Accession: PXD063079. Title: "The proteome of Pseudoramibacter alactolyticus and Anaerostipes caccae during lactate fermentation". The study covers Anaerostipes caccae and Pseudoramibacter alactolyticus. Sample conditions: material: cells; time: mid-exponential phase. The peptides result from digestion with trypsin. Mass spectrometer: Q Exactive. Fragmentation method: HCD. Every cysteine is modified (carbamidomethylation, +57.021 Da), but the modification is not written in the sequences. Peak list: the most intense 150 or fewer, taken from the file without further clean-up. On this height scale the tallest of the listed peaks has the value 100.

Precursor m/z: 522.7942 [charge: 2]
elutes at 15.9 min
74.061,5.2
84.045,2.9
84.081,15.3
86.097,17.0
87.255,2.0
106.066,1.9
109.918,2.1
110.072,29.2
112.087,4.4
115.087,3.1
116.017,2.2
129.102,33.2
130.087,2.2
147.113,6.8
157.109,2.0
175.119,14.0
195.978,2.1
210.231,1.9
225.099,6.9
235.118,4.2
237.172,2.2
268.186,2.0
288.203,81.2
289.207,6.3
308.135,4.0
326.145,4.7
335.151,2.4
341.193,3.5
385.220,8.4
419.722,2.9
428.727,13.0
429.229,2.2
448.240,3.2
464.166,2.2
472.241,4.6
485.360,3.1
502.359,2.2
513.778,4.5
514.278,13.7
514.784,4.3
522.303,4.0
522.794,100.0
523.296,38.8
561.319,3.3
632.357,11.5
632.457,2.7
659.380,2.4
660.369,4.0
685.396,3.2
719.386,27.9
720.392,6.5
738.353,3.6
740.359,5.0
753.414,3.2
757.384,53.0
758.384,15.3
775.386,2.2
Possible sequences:
1. RLDEKDLR | fairly high, 95%
Calculated monoisotopic mass: 1043.5724 Da | Intensity explained: 63% | Cleavages seen: 3 of 7 | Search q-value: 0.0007 | From protein: Glycolate oxidase, subunit GlcD (ANACAC_01353, B0MCR1) | Species: Anaerostipes caccae | Measured neutral mass: 1043.574 Da | Residues the ladder does not order: R1-D3, E4-D6
Peak assignments: 84.045 is E-H2O immonium; 84.081 is K-NH3 immonium; 86.097 is L/I immonium; 112.087 is R-NH3 immonium; 157.109 is y1-H2O; 175.119 is y1; 288.203 is y2; 289.207 is y2 13C; 385.220 is b3; 514.278 is p-NH3(2+); 514.784 is p-NH3(2+) 13C; 522.794 is p(2+); 523.296 is p(2+) 13C; 660.369 is y5; 740.359 is b6-NH3; 757.384 is b6; 758.384 is b6 13C
Apparently also in the isolation window: TSHSAIICR, 2+, precursor 522.77. Ions: 326.145 is b3; 335.151 is y2; 561.319 is y4; 632.357 is y5; 719.386 is y6